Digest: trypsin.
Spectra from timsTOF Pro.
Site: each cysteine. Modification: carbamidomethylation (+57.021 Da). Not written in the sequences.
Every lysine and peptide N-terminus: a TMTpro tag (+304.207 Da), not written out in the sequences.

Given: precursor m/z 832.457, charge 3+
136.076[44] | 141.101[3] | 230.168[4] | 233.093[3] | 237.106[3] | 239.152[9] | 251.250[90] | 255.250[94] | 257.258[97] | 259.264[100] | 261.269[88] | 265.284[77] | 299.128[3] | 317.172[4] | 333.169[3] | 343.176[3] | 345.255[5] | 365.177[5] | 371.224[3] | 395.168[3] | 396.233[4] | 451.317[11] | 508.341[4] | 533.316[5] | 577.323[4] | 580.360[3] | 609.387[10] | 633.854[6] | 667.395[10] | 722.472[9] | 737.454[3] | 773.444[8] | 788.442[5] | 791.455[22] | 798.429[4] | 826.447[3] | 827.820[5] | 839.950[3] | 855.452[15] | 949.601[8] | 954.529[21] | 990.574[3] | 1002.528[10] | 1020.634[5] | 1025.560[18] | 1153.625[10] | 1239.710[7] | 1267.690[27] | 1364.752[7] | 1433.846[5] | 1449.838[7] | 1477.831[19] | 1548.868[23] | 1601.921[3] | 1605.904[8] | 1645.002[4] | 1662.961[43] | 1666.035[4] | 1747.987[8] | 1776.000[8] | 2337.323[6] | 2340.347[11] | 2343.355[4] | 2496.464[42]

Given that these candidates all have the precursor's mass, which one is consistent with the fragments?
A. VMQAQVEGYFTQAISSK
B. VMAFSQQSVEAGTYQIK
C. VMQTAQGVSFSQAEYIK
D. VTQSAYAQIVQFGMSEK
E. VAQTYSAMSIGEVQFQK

Candidate D: VTQSAYAQIVQFGMSEK.

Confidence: 99%
Fragment ions: 136.076 = imm Y | 791.455 = b5 | 954.529 = b6 | 1025.560 = b7 | 855.452 = y5 | 451.317 = y1 | 1153.625 = b8 | 1002.528 = y6 | 667.395 = y3 | 773.444 = b5-H2O | 798.429 = y4 | 826.447 = parent-H2O^3 | 580.360 = y2